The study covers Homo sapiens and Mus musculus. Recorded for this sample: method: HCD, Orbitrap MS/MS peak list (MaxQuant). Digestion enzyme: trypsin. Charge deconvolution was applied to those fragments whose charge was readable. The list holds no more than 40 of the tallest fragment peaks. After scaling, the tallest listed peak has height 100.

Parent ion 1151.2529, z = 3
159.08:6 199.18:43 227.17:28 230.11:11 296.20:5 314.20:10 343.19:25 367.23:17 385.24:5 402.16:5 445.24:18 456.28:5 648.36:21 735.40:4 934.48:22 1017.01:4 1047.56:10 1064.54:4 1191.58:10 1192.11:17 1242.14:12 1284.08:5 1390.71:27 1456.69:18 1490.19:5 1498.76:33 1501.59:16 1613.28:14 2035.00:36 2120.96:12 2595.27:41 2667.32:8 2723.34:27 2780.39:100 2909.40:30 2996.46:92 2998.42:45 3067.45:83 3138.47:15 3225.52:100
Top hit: IISAASEGGANVFTVSYFKNNAYLAQSPQLYK
ID confidence: 0.90
Formula: C158H239N39O48
Calculated monoisotopic mass: 3450.7460 Da
Precursor mass error: -2.6 ppm
Intensity explained: 83%
Cleavages seen: 14 of 31
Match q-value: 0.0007
Measured neutral mass: 3450.737 Da
Peak identities: internal SA = 159.08, a2+ = 199.18, b2+ = 227.17, internal SAA = 230.11, b3-H2O+ = 296.20, b3+ = 314.20, internal ISAA = 343.19, b4-H2O+ = 367.23, b4+ = 385.24, b5+ = 456.28, y5+ = 648.36, y6+ = 735.40, y8+ = 934.48, y9+ = 1047.56, y20++ = 1191.58, y25++ = 1390.71, y27-NH3++ = 1490.19, y27++ = 1498.76, y30++ = 1613.28, y17+ = 2035.00, y22+ = 2595.27, y24+ = 2723.34, y25+ = 2780.39, y26+ = 2909.40, y27+ = 2996.46, y28+ = 3067.45, y29+ = 3138.47, y30+ = 3225.52